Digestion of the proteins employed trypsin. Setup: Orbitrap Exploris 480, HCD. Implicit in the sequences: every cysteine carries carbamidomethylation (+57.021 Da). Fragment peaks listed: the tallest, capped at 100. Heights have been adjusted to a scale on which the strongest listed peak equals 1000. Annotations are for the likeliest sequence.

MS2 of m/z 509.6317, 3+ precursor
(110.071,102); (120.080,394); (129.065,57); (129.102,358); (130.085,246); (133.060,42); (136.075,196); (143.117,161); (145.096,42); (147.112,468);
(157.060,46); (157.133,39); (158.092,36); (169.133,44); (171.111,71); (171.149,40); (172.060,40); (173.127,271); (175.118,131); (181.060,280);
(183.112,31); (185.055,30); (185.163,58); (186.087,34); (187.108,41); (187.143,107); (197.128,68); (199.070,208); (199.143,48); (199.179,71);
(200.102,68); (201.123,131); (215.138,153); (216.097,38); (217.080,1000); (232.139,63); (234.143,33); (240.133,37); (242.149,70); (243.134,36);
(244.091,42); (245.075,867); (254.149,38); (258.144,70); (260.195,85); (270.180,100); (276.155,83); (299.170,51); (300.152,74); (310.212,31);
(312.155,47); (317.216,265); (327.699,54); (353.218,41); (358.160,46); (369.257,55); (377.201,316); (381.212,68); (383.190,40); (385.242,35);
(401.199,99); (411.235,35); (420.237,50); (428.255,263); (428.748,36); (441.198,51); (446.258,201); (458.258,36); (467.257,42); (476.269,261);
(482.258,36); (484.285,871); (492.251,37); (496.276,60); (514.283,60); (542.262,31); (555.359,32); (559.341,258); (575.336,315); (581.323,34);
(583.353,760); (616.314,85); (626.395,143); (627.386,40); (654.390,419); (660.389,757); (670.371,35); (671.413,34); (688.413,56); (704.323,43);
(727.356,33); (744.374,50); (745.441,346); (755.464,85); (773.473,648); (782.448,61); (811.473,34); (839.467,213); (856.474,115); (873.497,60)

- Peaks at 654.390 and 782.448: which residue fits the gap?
  The residue mass of glutamine (Q) is 128.059, which matches the gap of 128.058.

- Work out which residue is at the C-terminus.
  Lysine (K).

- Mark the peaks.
  b(4) 484.285
b(5) 583.353
y(1) 147.112
b(6) 654.390
y(1)-H2O 129.102
y(7) 745.441
y(3) 377.201
y(5) 575.336
y(4) 476.269
y(1)-NH3 130.085
b(8) 839.467
a(6) 626.395
y(8)-NH3 856.474
int(GIV) 270.180
y(2) 276.155
y(2)-H2O 258.144
b(7) 782.448
y(8) 873.497
y(6) 688.413
b(3) 369.257
b(6)^2 327.699
int(VAQ) 299.170
b(8)^2 420.237
b(4)-NH3 467.257
y(4)-H2O 458.258
b(8)-H2O^2 411.235
a(8) 811.473
a(5) 555.359

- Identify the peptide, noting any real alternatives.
  RLVDVAQGIVVTEK (99%)

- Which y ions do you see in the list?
  y1, y2, y3, y4, y5, y6, y7 and y8.

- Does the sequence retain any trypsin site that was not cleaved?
  missed=1; after R1.

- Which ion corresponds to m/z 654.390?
  Peak m/z 654.390 -> b(6): the first 6 residues (RLVDVA), charge 1+.

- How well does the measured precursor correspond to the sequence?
  That is an error of -6.2 ppm, since the calculated m/z is 509.6349.